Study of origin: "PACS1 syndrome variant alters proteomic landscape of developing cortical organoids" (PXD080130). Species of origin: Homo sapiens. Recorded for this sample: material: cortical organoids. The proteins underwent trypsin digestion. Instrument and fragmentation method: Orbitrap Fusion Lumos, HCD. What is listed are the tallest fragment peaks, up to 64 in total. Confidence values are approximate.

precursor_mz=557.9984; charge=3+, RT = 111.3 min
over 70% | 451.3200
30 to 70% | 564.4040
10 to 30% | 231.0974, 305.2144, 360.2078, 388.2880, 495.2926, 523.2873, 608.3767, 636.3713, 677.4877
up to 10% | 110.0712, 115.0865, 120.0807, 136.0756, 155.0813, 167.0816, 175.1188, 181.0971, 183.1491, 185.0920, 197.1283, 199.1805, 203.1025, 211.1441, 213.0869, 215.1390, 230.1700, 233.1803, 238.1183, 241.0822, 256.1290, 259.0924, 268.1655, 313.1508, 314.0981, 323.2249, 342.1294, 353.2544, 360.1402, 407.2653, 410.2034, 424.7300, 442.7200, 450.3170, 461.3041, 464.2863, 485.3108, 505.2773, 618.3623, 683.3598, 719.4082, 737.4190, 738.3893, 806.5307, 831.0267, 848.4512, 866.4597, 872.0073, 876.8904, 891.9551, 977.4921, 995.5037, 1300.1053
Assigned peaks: y1 +K(tmtpro) at 451.3200, y2 +L at 564.4040, y3 +L at 677.4877, y4 +E at 806.5307, b3 +(tmtpro)-FGV at 608.3767, b4 +E at 737.4190, b5 +E at 866.4597, b6 +E at 995.5037, b4-H2O at 719.4082, b5-H2O at 848.4512, b6-H2O at 977.4921, internal EE-CO at 231.0974, internal EE-H2O at 241.0822, internal EE at 259.0924, Imm-F at 120.0807, whole tag at 305.2144
Best candidate: (tmtpro)-FGVEEELLK(tmtpro)
Confidence: possible
Runners-up: (tmtpro)-FGVEELELK(tmtpro) (unlikely)
The peaks leave doubt about the order of one residue pair.
Precursor neutral mass: 1670.973 Da